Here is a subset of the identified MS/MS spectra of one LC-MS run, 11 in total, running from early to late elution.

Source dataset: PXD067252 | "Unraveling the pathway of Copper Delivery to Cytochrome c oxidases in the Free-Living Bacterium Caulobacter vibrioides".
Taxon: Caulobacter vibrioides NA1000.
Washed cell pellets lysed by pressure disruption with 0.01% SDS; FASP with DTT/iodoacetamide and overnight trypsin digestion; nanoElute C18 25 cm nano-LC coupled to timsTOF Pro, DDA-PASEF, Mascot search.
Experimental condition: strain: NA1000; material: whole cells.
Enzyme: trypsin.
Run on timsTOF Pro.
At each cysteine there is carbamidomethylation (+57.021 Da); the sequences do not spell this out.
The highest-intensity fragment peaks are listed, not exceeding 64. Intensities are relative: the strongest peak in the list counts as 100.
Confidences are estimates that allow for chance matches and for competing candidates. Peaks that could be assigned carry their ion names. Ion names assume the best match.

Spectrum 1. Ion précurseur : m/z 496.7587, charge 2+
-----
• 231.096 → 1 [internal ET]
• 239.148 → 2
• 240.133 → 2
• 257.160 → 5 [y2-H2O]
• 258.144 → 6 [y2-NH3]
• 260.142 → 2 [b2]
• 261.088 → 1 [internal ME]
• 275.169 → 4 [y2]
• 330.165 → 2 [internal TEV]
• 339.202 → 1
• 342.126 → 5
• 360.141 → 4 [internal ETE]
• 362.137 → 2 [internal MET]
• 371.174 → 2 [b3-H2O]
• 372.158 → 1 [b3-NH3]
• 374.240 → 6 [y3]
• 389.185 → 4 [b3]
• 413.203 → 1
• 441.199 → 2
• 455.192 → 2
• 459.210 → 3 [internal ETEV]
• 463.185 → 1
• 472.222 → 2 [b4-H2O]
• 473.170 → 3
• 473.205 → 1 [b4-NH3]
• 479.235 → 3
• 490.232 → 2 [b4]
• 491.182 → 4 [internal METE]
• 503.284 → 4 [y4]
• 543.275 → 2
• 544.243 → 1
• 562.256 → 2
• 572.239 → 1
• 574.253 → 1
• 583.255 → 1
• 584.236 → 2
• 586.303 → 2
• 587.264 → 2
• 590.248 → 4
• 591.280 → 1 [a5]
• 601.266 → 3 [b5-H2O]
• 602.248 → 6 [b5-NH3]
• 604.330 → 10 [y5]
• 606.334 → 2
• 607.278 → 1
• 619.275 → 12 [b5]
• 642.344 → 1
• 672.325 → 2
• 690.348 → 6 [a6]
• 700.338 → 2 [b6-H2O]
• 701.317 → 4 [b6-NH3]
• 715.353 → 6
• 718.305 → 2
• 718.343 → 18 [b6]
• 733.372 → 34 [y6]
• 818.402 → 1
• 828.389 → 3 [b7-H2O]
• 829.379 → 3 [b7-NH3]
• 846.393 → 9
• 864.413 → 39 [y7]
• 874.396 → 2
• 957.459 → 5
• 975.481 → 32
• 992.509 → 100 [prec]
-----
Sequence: KMETEVQK (99%)
Share of listed intensity explained: 74% | Backbone bonds with an ion: 6 of 7

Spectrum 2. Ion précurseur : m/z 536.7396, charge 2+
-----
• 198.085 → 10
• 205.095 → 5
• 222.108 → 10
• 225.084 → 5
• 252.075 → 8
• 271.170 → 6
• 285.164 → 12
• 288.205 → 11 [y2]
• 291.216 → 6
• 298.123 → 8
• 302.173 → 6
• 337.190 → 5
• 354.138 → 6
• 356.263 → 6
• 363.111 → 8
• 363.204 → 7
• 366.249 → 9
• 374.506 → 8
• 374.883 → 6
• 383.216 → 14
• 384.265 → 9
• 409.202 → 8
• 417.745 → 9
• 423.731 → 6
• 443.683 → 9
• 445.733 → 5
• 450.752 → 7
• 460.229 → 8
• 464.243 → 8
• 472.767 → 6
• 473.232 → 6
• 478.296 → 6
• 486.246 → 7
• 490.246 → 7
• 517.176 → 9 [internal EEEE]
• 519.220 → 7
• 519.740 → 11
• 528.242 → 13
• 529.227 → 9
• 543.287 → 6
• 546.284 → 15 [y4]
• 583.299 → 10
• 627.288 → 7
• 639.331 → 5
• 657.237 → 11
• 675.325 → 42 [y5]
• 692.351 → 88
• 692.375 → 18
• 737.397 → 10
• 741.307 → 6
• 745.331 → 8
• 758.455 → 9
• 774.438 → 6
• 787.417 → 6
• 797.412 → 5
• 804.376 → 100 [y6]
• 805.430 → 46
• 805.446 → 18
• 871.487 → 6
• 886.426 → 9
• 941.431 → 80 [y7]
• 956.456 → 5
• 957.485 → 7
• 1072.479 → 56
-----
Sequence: MHEEEEIR (99%)
Share of listed intensity explained: 29% | Backbone bonds with an ion: 5 of 7

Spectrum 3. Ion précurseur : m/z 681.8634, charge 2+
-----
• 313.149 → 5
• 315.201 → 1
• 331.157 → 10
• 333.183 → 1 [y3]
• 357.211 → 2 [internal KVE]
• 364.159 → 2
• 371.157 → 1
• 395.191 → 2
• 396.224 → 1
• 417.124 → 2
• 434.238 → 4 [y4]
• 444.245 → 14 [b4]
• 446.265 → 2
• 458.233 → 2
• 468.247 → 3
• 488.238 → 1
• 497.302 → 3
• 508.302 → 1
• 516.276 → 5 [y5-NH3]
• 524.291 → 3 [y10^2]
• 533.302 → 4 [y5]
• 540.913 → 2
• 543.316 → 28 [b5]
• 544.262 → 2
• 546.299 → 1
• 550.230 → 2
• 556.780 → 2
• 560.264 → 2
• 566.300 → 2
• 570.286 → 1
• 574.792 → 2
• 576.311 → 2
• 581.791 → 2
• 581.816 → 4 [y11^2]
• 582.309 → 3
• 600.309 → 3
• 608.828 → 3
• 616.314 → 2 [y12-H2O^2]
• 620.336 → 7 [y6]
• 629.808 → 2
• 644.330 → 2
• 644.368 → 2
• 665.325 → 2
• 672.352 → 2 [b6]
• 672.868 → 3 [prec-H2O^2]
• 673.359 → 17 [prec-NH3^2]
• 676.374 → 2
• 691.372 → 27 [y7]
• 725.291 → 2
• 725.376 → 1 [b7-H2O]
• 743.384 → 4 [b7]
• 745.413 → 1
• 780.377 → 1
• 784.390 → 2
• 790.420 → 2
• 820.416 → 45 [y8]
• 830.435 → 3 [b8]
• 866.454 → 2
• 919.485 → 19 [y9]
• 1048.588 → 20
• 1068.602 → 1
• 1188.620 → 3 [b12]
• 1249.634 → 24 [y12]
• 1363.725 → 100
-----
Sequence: ISDKVEASVTASR (99%)
Share of listed intensity explained: 52% | Backbone bonds with an ion: 11 of 12

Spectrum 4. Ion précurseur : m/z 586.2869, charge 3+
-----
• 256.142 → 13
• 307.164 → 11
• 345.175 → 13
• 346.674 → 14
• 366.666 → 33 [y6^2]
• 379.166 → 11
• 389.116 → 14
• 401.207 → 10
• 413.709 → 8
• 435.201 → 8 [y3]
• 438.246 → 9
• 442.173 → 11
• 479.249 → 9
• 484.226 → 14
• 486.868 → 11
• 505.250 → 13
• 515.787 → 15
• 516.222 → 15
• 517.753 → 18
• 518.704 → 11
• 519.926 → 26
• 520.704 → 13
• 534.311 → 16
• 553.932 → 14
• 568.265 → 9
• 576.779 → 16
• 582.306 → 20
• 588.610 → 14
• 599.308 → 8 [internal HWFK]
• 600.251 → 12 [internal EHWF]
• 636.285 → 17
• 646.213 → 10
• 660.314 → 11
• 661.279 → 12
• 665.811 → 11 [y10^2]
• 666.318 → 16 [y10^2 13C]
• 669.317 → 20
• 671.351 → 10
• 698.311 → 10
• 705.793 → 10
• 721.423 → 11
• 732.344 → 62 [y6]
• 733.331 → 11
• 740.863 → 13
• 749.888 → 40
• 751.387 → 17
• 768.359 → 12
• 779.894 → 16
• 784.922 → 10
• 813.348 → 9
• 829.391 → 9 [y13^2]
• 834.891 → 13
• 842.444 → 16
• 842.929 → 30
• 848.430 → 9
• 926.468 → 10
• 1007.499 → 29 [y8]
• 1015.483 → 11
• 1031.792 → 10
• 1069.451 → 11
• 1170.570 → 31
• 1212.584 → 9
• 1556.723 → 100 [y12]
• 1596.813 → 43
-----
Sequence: VTPEHWFKPAEEMR (90%)
Share of listed intensity explained: 27% | Backbone bonds with an ion: 6 of 13

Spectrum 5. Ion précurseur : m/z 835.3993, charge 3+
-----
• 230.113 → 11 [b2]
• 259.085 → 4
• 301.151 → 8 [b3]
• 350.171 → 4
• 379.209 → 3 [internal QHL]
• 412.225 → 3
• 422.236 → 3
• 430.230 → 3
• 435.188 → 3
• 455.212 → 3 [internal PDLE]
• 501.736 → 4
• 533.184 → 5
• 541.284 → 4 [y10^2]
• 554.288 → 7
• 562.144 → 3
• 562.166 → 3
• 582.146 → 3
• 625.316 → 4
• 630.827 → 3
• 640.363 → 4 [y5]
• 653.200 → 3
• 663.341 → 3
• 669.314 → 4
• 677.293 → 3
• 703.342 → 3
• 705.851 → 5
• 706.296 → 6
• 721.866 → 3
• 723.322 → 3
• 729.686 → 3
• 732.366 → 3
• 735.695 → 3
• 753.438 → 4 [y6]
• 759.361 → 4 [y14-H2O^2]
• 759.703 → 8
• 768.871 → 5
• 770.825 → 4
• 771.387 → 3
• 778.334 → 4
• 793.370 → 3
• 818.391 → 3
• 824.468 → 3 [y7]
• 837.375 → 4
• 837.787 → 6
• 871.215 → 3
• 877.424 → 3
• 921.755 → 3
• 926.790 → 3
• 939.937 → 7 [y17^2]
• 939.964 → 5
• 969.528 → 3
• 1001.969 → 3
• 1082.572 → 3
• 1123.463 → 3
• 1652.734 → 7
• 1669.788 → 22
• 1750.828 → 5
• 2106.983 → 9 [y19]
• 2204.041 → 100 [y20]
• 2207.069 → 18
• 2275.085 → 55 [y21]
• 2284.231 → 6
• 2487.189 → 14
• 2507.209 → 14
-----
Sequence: TQAPDLEVDGEMHADAALSQHLR (90%)
Share of listed intensity explained: 47% | Backbone bonds with an ion: 8 of 22

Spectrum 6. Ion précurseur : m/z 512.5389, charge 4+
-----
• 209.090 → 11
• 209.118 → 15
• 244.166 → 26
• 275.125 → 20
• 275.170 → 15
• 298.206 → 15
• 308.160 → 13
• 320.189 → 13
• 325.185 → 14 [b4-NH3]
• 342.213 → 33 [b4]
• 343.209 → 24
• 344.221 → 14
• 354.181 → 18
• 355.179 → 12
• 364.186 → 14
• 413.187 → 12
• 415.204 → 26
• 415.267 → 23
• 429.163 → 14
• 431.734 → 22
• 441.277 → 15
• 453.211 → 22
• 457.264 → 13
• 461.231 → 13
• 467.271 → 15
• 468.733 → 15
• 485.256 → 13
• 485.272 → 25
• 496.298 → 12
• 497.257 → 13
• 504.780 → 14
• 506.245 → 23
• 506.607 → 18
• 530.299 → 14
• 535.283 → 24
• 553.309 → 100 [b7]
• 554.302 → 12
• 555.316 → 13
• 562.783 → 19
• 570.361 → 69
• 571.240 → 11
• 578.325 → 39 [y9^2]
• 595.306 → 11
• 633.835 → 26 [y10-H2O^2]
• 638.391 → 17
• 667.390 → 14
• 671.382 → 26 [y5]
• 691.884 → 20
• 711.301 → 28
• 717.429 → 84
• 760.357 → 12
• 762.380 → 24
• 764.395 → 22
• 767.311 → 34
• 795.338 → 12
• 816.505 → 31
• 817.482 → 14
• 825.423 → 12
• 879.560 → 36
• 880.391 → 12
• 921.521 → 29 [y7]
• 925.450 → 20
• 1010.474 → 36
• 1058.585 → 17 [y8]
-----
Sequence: KAAAPGGLPEPHHLYITFK (90%)
Share of listed intensity explained: 20% | Backbone bonds with an ion: 6 of 18

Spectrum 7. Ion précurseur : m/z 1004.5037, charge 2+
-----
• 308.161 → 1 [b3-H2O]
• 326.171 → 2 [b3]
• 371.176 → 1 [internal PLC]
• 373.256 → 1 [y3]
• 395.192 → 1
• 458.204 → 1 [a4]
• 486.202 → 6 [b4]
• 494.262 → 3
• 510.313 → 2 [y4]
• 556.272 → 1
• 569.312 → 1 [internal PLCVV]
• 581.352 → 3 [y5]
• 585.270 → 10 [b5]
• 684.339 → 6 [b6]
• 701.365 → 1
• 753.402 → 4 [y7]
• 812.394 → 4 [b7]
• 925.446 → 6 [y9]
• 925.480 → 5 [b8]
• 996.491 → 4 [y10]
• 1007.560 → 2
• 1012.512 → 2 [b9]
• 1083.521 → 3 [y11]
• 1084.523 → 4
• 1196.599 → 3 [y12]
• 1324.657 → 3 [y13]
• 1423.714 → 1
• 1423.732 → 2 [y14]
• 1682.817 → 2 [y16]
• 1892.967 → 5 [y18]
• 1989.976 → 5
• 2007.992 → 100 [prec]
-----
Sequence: DPLCVVQLSAGDGDAHVVR (99%)
Share of listed intensity explained: 90% | Backbone bonds with an ion: 13 of 18

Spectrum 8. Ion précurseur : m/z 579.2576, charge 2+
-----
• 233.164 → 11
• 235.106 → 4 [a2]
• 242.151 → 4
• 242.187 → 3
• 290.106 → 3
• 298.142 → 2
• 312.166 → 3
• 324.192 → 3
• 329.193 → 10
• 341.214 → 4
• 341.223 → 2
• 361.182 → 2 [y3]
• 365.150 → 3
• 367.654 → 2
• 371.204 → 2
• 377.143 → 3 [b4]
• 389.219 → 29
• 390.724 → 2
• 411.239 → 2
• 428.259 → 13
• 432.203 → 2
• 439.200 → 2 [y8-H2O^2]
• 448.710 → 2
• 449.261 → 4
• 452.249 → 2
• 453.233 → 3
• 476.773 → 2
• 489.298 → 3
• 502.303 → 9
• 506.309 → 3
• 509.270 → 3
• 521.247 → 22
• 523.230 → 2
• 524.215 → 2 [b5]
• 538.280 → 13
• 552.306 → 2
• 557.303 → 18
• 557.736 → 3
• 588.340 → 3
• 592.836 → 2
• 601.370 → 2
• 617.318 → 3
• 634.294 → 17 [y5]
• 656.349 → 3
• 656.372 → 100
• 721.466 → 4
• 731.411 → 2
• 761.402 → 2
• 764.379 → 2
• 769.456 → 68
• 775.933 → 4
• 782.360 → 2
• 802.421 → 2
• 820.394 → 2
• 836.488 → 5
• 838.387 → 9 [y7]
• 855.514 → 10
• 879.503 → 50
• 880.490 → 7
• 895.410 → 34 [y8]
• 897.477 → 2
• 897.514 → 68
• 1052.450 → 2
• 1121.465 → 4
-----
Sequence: DFGGFLCGER (90%)
Share of listed intensity explained: 12% | Backbone bonds with an ion: 5 of 9
Likely interfering peptide: FIQIVEVGPR [z=2] - y3 329.193, b3 389.219, y4 428.259, b4 502.303, y5 557.303, b5 601.370, y6 656.372, y7 769.456, y8 897.514

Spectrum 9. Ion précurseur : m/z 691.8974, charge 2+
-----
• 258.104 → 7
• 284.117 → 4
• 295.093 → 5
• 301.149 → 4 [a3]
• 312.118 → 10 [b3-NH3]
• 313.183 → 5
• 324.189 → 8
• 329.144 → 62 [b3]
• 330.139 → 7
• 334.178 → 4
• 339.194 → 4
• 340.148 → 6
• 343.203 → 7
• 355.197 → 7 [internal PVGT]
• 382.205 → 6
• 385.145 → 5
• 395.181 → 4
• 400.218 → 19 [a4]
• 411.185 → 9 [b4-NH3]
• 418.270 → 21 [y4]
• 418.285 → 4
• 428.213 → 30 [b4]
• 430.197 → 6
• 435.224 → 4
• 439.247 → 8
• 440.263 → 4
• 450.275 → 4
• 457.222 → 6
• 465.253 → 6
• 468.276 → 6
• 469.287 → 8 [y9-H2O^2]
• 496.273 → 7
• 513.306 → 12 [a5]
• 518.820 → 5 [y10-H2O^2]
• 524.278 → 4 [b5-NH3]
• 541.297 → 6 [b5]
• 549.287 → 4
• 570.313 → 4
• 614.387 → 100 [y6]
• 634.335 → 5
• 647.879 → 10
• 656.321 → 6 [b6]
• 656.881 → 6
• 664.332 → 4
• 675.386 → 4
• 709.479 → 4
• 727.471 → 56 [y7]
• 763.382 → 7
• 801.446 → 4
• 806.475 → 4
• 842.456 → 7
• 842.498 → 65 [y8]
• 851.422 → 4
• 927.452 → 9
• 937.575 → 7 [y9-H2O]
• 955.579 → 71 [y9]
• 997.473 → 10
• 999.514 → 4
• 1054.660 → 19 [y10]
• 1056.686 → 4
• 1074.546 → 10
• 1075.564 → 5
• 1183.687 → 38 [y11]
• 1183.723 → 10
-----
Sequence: AQEVLDLPVGTIK (99%)
Share of listed intensity explained: 70% | Backbone bonds with an ion: 7 of 12

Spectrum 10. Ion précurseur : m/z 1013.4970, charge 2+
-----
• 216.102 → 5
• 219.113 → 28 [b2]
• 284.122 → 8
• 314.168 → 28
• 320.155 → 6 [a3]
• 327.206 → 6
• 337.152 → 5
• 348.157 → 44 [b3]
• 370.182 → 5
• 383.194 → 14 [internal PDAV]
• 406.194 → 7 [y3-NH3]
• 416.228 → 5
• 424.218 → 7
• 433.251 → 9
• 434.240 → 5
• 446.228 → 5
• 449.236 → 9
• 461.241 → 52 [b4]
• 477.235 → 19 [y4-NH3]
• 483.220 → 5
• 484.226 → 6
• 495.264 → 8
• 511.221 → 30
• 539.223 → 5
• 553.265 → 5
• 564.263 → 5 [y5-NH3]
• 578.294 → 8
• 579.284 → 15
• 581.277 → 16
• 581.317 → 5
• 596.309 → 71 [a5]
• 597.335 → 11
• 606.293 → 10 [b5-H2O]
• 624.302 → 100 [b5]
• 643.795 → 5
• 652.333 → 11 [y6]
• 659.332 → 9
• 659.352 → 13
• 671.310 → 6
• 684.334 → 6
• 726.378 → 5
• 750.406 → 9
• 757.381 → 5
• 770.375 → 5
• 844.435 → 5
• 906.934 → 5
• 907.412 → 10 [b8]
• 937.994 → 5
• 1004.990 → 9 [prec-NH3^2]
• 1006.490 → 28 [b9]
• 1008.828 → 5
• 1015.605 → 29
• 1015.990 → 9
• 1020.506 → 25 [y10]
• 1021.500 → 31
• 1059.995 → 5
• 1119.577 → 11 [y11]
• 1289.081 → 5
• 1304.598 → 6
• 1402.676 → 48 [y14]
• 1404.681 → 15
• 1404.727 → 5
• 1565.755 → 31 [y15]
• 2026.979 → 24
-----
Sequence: FAELYPDAVPAEAASAFEK (90%)
Share of listed intensity explained: 56% | Backbone bonds with an ion: 7 of 18

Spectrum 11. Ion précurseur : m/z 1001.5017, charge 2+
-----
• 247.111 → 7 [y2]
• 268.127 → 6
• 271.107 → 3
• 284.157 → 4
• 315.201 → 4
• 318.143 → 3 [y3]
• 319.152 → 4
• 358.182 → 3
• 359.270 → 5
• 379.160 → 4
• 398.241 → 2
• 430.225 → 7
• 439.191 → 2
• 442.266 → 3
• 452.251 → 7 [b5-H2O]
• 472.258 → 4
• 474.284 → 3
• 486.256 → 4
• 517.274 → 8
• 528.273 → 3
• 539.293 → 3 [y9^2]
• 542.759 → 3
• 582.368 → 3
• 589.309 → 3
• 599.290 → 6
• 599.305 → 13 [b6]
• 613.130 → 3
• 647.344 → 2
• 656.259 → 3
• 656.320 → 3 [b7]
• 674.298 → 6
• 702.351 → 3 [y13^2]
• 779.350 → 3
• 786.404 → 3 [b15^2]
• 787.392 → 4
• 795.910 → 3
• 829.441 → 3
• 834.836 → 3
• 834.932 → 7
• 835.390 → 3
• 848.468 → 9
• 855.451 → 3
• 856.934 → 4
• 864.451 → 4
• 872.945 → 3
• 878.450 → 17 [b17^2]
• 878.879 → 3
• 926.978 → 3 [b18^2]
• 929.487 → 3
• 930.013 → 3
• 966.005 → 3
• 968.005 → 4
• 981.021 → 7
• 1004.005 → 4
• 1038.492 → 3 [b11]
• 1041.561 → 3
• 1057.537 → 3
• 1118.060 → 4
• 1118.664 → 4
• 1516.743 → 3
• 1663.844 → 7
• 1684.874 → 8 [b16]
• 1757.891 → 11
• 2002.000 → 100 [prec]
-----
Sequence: APTSIEGPDGLRFETIAPM (90%)
Share of listed intensity explained: 46% | Backbone bonds with an ion: 8 of 18